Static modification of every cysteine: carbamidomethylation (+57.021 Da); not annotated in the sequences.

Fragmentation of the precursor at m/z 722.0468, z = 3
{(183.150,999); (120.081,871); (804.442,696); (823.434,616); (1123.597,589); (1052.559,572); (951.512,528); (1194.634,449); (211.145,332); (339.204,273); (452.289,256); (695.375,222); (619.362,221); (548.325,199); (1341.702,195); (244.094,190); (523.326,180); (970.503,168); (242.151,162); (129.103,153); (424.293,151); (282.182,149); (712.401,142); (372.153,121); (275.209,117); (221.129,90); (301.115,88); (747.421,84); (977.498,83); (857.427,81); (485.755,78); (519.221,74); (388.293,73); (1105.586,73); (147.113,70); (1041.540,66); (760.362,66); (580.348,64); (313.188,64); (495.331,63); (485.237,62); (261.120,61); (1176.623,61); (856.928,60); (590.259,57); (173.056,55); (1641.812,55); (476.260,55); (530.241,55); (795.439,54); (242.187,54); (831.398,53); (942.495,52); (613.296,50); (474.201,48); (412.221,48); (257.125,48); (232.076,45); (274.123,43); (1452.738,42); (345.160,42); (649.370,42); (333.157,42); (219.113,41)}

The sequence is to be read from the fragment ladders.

A neutral mass of 2163.119 Da follows from the precursor at m/z 722.0468 with charge 3+.

The y series is read from the C-terminus and starts from water plus a proton (19.018):
y1 147.113: +128.095 = K
y2 275.209: +128.096 = K
y3 388.293: +113.084 = L/I
y4 548.325: +160.032 = C(+57.02)
y5 619.362: +71.037 = A
y6 747.421: +128.059 = Q
y7 804.442: +57.021 = G
y8 951.512: +147.070 = F
y9 1052.559: +101.047 = T
y10 1123.597: +71.038 = A
y11 1194.634: +71.037 = A
y12 1341.702: +147.068 = F
y(n) 1641.812: +300.110 = tentatively H + Y, or N + W, order unknown
Step from the last y ion to MH+: 522.31 = a stretch that the mass alone does not identify

b ladder, read from the N-terminal end, beginning with a proton (1.007):
b2 211.145: +210.138 = tentatively L/I + P, order unknown
b3 282.182: +71.037 = A
b4 339.204: +57.022 = G
b5 452.289: +113.085 = L/I
b6 523.326: +71.037 = A
b7 580.348: +57.022 = G
b8 695.375: +115.027 = D
b9 823.434: +128.059 = Q
b10 970.503: +147.069 = F
b11 1041.540: +71.037 = A

That gives [gap 210.138]AGLAGDQFAATFGQACLKK; these steps do not settle the rest. Each L may be isoleucine.

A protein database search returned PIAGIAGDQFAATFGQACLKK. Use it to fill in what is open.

210.138: PI, 210.137 by calculation
Total: 2163.115 Da calculated, 2163.119 Da from the precursor.

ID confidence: confident
Ion assignments: 120.08 Imm-F, 129.10 y1-H2O, 147.11 y1, 173.06 internal GD, 183.15 a2, 211.15 b2, 219.11 internal FA, 232.08 internal AC, 242.15 internal IAG, 242.19 internal LK, 244.09 internal DQ, 257.13 internal GQA, 274.12 internal CL, 275.21 y2, 282.18 b3, 301.12 internal GDQ, 313.19 internal AGIA, 333.16 internal FGQ, 339.20 b4, 345.16 internal ACL, 372.15 internal AGDQ, 388.29 y3, 424.29 a5, 452.29 b5, 476.26 y8(2+), 495.33 a6, 523.33 b6, 548.33 y4, 580.35 b7, 619.36 y5, 695.38 b8, 747.42 y6, 795.44 a9, 804.44 y7, 823.43 b9, 856.93 y16(2+), 857.43 y16(2+) 13C, 942.50 a10, 951.51 y8, 970.50 b10, 977.50 y19(2+), 1041.54 b11, 1052.56 y9, 1105.59 y10-H2O, 1123.60 y10, 1176.62 y11-H2O, 1194.63 y11, 1341.70 y12, 1452.74 y13-NH3, 1641.81 y15